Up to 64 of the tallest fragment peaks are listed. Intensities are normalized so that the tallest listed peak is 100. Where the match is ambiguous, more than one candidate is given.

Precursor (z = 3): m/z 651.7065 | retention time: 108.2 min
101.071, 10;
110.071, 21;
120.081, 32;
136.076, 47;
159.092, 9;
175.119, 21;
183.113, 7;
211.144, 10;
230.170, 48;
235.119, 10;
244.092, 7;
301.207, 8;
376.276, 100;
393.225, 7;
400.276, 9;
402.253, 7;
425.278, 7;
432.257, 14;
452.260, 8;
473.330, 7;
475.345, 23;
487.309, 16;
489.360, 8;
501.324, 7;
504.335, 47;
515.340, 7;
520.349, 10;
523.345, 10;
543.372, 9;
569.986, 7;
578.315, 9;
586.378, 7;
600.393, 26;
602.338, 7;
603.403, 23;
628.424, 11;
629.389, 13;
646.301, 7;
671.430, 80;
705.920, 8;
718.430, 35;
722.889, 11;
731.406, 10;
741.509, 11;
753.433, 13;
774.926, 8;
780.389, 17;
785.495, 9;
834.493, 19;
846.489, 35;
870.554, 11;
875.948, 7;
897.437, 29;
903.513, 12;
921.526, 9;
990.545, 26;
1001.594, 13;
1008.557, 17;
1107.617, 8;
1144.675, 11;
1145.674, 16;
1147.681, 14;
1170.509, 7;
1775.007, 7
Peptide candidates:
* [TMT6plex]-GISLAYSSVQDVQK[TMT6plex] | 0.99
Monoisotopic mass: 1952.0984 Da
Bond coverage: 12 of 13
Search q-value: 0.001
Source protein: ADP-ribosylhydrolase ARH3 (ADPRS, A0ABI7ZRU0)
Peptide ends: one end was not made by the enzyme
Residues the ladder does not order: G1-I2
Ion assignments: 101.071: Q immonium, 136.076: Y immonium, 230.170: cleaved tag, 244.092: internal QD, 376.276: y1, 400.276: b2, 487.309: b3, 504.335: y2, 586.378: y3-NH3, 600.393: b4, 603.403: y3, 671.430: b5, 718.430: y4, 834.493: b6, 846.489: y5, 903.513: b7-H2O, 921.526: b7, 990.545: b8-H2O, 1008.557: b8, 1107.617: b9

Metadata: The sample is from Felis catus. Experimental condition: material: kidney medulla. The protein sample was treated with trypsin for digestion. Instrument: Orbitrap Fusion Lumos.